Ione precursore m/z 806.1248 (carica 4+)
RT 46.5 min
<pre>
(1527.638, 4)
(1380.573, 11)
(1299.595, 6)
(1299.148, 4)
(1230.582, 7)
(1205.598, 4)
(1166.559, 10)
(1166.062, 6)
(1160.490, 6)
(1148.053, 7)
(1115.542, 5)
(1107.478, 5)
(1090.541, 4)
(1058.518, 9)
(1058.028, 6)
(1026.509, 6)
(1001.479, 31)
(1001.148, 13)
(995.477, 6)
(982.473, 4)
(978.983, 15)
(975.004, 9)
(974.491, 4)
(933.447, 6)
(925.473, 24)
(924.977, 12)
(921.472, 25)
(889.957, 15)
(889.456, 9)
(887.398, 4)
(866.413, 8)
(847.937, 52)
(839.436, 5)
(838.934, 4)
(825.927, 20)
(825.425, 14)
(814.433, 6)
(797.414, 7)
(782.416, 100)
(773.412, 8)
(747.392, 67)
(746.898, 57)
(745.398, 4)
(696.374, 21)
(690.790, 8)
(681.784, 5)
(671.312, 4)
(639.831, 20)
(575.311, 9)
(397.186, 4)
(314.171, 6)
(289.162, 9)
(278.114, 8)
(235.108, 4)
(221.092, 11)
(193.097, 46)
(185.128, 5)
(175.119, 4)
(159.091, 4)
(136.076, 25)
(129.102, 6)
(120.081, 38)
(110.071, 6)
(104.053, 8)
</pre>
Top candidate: GYGFTVHETDGTDFMATLETFRTAVNNAR
Match probability: 90%
Theoretical neutral mass: 3220.4884 Da
Precursor mass error: -5.7 ppm
Bond coverage: 17 of 28
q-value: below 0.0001
From protein: 2-oxoisovalerate dehydrogenase subunit alpha (Amuc_0887, B2UQI5)
Precursor neutral mass: 3220.470 Da
Residues the ladder does not order: G1-Y2, F4-V6, G11-T12, T20-R22, T23-A28
Labelled peaks: immonium M at 104.053, immonium H at 110.071, immonium F at 120.081, immonium Y at 136.076, y1 at 175.119, a2 at 193.097, b2 at 221.092, b3 at 278.114, y10++ at 575.311, y11++ at 639.831, b13-H2O++ at 681.784, b13++ at 690.790, y12++ at 696.374, y7 at 745.398, y13++ at 746.898, y14-H2O++ at 773.412, y14++ at 782.416, y15-H2O++ at 838.934, y15-H2O++ isotope at 839.436, y15++ at 847.937, y23+++ at 866.413, y16++ at 921.472, y17++ at 978.983, y27+++ at 1001.148, y27+++ isotope at 1001.479, y19++ at 1058.028, b10 at 1107.478, y20++ at 1115.542, y21++ at 1166.062, y21++ isotope at 1166.559, y22++ at 1230.582, b13 at 1380.573, b14 at 1527.638

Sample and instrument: The sample was sourced from Akkermansia muciniphila ATCC BAA-835. Sample details: strain: MucT (ATCC BAA-835); material: cells; medium: basal medium; treatment: vehicle control; time: 21 h. Protease for the digest: trypsin. The fragmentation method was HCD, and the measurements were made on Orbitrap Exploris 480.